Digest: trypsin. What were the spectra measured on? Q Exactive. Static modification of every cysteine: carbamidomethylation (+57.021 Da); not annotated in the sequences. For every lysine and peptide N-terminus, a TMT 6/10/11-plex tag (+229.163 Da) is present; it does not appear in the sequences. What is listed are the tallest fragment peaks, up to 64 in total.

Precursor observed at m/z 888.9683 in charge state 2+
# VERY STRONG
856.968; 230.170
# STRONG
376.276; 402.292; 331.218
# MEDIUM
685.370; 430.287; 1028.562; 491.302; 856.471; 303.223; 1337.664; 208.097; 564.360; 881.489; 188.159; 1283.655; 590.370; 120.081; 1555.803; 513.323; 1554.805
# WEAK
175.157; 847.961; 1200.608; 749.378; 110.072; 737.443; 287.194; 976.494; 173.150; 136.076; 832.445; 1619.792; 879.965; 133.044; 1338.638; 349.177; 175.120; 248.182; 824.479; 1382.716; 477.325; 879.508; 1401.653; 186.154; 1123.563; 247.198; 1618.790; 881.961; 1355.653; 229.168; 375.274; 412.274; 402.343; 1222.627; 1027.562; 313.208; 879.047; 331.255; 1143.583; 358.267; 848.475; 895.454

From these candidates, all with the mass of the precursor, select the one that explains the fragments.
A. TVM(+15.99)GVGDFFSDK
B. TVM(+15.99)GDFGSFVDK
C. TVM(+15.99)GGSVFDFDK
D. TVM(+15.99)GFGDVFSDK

B = TVM(+15.99)GDFGSFVDK. Match counts for b and y ions: 7 for A, 13 for B, 7 for C and 8 for D.

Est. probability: 0.99
Annotated peaks: 376.28 (y1) | 491.30 (y2) | 590.37 (y3) | 737.44 (y4) | 824.48 (y5) | 881.49 (y6) | 1028.56 (y7) | 1143.58 (y8) | 1200.61 (y9) | 331.22 (b1) | 430.29 (b2) | 749.38 (b5) | 1401.65 (b11) | 358.27 (y1-H2O) | 1283.66 (y10-CH4SO) | 1382.72 (y11-CH4SO) | 412.27 (b2-H2O) | 513.32 (b3-CH4SO) | 685.37 (b5-CH4SO) | 832.45 (b6-CH4SO) | 976.49 (b8-CH4SO) | 1123.56 (b9-CH4SO) | 1222.63 (b10-CH4SO) | 1337.66 (b11-CH4SO) | 303.22 (a1) | 402.29 (a2) | 856.97 (precursor-CH4SO(2+)) | 879.97 (precursor-H2O(2+)) | 120.08 (immonium F) | 230.17 (cleaved tag)